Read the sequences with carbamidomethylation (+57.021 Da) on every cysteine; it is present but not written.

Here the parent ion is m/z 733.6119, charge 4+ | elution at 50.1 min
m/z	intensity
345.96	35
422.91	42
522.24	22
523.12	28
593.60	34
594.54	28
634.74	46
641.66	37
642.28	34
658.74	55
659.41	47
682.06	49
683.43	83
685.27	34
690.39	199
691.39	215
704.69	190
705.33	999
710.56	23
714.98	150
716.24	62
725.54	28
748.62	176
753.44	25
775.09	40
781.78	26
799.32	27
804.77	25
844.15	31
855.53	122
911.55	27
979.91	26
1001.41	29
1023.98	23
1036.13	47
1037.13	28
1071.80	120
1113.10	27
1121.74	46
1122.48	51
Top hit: ALS[Phospho]PAAPRPSRGPS[Phospho]PGPELAATPASIFR
Assignment confidence: 55%
Also possible: ALS[Phospho]PAAPRPSRGPSPGPELAAT[Phospho]PASIFR [15%]; ALS[Phospho]PAAPRPS[Phospho]RGPSPGPELAATPASIFR [10%]; another sequence or form [20%]
Assignments, assuming the first:
522.24: y(4)
690.39: y(6)
704.69: b(14)-H3PO4++ or y(14)-H2O++

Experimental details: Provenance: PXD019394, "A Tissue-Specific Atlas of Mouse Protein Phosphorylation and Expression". Sample from Mus musculus. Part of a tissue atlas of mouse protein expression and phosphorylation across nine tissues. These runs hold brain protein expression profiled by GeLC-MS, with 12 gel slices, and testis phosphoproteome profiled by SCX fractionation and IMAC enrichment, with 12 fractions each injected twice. Conditions of this sample: run type: fraction series; material: testis; extract: phosphopeptides, SCX-IMAC enrichment; fraction: 7. Digestion enzyme: trypsin. Precursors were fragmented using CID; instrument: LTQ Orbitrap. Fragment masses are of low resolution, good to about 0.5 m/z.